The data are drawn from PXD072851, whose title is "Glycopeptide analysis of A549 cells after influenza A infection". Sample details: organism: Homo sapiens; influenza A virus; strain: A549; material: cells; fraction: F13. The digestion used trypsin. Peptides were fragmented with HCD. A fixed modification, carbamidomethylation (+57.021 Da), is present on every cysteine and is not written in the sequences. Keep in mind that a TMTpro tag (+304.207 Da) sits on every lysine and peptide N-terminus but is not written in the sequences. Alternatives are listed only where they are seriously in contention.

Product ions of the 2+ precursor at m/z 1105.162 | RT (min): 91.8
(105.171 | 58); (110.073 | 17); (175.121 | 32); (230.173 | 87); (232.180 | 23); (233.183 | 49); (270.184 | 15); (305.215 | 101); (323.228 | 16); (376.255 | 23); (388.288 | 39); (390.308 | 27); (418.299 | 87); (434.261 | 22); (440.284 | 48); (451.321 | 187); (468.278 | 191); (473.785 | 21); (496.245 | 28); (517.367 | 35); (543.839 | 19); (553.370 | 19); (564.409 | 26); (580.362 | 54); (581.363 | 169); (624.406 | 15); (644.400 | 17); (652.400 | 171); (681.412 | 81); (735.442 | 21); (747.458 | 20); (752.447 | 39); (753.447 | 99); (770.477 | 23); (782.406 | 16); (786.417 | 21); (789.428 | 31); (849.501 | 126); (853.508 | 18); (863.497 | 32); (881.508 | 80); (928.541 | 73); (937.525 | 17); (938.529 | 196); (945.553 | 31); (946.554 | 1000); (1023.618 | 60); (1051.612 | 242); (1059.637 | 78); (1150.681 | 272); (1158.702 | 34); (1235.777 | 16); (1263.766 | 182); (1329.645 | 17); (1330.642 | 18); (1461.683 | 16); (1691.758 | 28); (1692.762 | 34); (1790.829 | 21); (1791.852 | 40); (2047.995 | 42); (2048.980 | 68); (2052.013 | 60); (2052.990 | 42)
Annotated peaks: 946.554 (y6); 1150.681 (b8); 1051.612 (b7); 938.529 (b6); 468.278 (b1); 451.321 (y1); 1263.766 (b9); 652.400 (b3); 581.363 (b2); 849.501 (y5); 305.215 (whole tag); 753.447 (b4); 681.412 (y3); 881.508 (b5); 1059.637 (y7); 928.541 (y6-H2O); 1023.618 (a7); 580.362 (y2); 440.284 (a1); 752.447 (y4); 1158.702 (y8); 863.497 (b5-H2O); 496.245 (PPATE internal); 735.442 (b4-H2O); 553.370 (a2); 853.508 (a5); 1235.777 (a9); 270.184 (GIV internal); 624.406 (a3)
Possible sequences:
1) YLATQGIVIPPATEK 99%
Elemental formula: C90[13C]14H171N19[15N]4O28; Calculated monoisotopic mass: 2208.3015 Da; Intensity explained: 76%; Backbone bonds with an ion: 14 of 14; Protein match: Uncharacterized protein C3orf38 (C3orf38, Q5JPI3); Residues: 74-88; Observed mass: 2208.309 Da; Residues the ladder does not order: none